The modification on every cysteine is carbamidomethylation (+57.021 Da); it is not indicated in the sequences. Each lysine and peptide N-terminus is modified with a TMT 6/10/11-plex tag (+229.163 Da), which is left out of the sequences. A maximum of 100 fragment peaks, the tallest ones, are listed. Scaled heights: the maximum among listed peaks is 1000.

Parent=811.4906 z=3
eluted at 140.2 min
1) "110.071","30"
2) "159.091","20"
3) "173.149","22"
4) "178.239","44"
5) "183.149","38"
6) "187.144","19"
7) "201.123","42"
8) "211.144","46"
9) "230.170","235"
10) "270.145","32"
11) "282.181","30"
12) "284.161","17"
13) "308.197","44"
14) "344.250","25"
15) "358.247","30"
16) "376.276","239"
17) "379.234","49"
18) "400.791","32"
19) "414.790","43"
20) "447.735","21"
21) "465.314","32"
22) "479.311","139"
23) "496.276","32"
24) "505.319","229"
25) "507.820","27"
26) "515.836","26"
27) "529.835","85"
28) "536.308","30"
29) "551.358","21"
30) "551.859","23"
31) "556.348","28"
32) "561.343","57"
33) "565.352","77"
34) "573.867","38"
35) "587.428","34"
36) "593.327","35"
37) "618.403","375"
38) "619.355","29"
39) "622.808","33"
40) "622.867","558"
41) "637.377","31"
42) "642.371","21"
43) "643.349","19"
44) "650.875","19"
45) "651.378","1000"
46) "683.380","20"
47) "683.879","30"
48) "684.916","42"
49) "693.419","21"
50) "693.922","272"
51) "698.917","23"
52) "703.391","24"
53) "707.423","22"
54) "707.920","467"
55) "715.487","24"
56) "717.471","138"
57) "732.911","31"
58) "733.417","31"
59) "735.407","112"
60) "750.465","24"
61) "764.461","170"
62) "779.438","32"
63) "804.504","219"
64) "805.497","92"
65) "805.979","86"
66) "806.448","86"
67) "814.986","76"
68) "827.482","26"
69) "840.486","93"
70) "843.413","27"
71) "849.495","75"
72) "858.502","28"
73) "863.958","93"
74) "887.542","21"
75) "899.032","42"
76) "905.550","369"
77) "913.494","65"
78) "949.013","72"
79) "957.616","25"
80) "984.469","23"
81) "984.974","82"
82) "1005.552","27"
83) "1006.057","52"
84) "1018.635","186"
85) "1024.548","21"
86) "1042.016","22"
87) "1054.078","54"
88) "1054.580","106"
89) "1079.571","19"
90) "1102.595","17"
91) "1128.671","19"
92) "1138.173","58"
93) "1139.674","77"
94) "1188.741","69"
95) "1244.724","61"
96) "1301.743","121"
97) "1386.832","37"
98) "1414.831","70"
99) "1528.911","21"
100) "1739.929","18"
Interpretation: KQLETADGIITSVLEK, 99%
Mods: only the fixed ones
Chemical formula: C100[13C]12H193N22[15N]3O33
Monoisotopic mass: 2431.4506 Da
Explained intensity: 66%
Cleavages seen: 15 of 15
Order not fixed by the main ion series: none
Explained peaks: 651.378 b8²⁺ | 622.867 b7²⁺ | 707.920 b9²⁺ | 618.403 y3 | 905.550 y6 | 376.276 y1 | 230.170 intact tag | 505.319 y2 | 804.504 y5 | 1018.635 y7 | 764.461 b10²⁺ | 479.311 b4²⁺ | 717.471 y4 | 1301.743 b8 | 805.979 b11-H2O²⁺ | 529.835 b5²⁺ | 565.352 b6²⁺ | 814.986 b11²⁺ | 849.495 b12-H2O²⁺ | 1414.831 b9 | 1188.741 y9 | 1244.724 b7 | 414.790 b3²⁺ | 899.032 b13-H2O²⁺ | 1386.832 a9 | 587.428 b1 | 358.247 b2²⁺ | 556.348 b6-H2O²⁺ | 858.502 b12²⁺ | 957.616 b4 | 715.487 b2 | 698.917 b9-H2O²⁺ | 887.542 y6-H2O | 642.371 b8-H2O²⁺

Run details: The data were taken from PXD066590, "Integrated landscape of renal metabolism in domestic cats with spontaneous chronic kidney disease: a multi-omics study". Sample from Felis catus. Recorded for this sample: material: kidney medulla. Digest: trypsin. Acquired on Orbitrap Fusion Lumos.